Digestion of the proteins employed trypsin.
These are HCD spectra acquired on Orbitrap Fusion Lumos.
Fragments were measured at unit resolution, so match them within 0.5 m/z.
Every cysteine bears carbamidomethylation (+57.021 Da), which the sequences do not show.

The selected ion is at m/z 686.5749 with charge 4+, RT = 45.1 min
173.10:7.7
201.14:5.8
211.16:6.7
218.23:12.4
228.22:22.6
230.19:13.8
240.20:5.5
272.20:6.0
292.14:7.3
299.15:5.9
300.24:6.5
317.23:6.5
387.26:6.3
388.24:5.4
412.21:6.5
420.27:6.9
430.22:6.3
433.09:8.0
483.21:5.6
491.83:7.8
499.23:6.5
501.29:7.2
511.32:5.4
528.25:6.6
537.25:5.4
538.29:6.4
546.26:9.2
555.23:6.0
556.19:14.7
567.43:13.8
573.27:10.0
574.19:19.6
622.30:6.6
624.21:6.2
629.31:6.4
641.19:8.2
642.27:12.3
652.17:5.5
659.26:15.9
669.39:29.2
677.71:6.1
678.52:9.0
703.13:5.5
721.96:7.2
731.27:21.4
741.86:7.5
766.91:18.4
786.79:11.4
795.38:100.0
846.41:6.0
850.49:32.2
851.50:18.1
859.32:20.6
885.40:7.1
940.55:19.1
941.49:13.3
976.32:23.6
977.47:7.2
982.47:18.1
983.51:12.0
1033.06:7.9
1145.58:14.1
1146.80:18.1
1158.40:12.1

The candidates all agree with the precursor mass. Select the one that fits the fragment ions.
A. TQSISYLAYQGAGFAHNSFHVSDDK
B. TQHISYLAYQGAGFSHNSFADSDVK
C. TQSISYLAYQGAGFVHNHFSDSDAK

Option C: TQSISYLAYQGAGFVHNHFSDSDAK. Matched b and y ions: 9 for A, 9 for B and 13 for C.

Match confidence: near certain
Annotated peaks:
  218.23 y2
  420.27 y4
  622.30 y6
  859.32 y16++
  573.27 y16+++
  940.55 y17++
  976.32 y18++
  230.19 b2
  317.23 b3
  430.22 b4
  642.27 b12++
  659.26 b18+++
  201.14 y2-NH3
  299.15 b3-H2O
  412.21 b4-H2O
  499.23 b5-H2O
  846.41 b8-H2O
  731.27 y13++ or b20-H2O+++